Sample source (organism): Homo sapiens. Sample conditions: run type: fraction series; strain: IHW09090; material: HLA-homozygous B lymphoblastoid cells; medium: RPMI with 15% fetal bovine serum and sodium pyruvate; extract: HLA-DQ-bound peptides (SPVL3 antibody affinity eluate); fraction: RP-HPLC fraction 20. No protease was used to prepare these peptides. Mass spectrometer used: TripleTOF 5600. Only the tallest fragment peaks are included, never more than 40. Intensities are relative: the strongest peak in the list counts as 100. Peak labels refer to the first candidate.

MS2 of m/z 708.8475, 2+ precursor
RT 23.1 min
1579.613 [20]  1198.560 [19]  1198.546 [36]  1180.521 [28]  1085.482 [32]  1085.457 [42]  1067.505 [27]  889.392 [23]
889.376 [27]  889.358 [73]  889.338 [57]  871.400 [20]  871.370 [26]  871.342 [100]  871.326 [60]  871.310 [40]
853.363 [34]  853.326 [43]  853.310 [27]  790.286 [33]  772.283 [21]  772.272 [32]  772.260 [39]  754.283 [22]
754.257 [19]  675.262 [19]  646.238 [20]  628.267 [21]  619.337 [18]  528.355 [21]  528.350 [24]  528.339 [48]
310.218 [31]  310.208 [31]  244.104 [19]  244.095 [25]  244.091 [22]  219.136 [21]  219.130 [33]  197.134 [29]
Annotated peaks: 219.136 = y2; 528.339 = y5; 244.091 = b2; 646.238 = b6; 790.286 = b8; 889.358 = b9; 1085.482 = b11; 1198.560 = b12; 772.272 = b8-H2O; 871.342 = b9-H2O; 244.095 = int. EGG
Interpretation: DQTDEGGSVPVIIS (highly likely, 90%)
PTMs: none | Calculated mass: 1415.6780 Da | Mass error: +1.7 ppm | Share of listed intensity explained: 33% | Backbone bonds with an ion: 6 of 13 | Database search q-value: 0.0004 | Species: Homo sapiens | Measured neutral mass: 1415.680 Da | Order taken from the database: D1-Q2, T3-G6, G7-S8, P10-V11, I13-S14